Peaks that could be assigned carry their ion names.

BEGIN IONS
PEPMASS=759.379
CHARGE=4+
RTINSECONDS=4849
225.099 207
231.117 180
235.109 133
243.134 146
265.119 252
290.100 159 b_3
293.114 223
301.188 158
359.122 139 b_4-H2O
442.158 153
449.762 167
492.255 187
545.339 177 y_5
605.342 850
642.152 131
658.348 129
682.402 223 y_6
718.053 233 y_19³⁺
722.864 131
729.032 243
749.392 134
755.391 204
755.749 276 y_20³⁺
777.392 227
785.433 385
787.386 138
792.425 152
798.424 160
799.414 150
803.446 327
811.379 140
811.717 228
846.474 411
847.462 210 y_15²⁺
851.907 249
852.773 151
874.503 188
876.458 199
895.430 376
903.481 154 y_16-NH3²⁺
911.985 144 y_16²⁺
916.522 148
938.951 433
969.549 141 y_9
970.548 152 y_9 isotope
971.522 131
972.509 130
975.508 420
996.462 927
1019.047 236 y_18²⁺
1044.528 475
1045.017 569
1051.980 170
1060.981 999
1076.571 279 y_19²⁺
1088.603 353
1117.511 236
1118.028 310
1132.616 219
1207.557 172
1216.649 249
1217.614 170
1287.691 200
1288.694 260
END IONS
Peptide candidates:
1. SDSSTYELDTIQ(deam)QHQAFLSSLHASVLR	possible
2. SDSSTYELDTIQQHQ(deam)AFLSSLHASVLR	unlikely
3. SDSSTYELDTIQQ(deam)HQAFLSSLHASVLR	unlikely
4. SDSSTYELDTIQQHQAFLSSLHASVLR picked at isotope +1	unlikely
Protein match: Membrane-associated phosphatidylinositol transfer protein 2 (Pitpnm2, Q6ZPQ6)
Observed mass: 3033.487 Da

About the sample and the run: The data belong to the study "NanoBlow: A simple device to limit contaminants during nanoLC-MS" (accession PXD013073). The sample is from Mus musculus. Sample details: material: brain tryptic digest; dose: 100 ng peptide injected. Digestion of the proteins employed trypsin. Spectra were acquired by HCD fragmentation; the instrument was Q Exactive.